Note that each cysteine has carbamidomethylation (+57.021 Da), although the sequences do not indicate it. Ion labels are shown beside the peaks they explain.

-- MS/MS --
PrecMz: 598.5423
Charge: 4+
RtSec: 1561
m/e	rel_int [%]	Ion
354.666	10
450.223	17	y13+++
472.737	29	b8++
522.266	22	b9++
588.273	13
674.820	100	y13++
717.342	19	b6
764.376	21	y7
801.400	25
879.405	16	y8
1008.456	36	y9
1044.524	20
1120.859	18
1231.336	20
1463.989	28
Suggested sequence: LEEAHHLNVPSGVEDSTEKDGK - 0.90
Mods: none; Formula: C100H159N29O39; Calculated monoisotopic mass: 2390.1350 Da; Intensity explained: 66%; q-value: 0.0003; Measured neutral mass: 2390.140 Da

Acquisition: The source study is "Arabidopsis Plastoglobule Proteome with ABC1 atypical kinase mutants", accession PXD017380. Organism: Arabidopsis thaliana. Sample conditions: strain: Col-0; time: 2.5 weeks growth; medium: soil, 16 hour photoperiod. The digestion used trypsin. The data come from Q Exactive.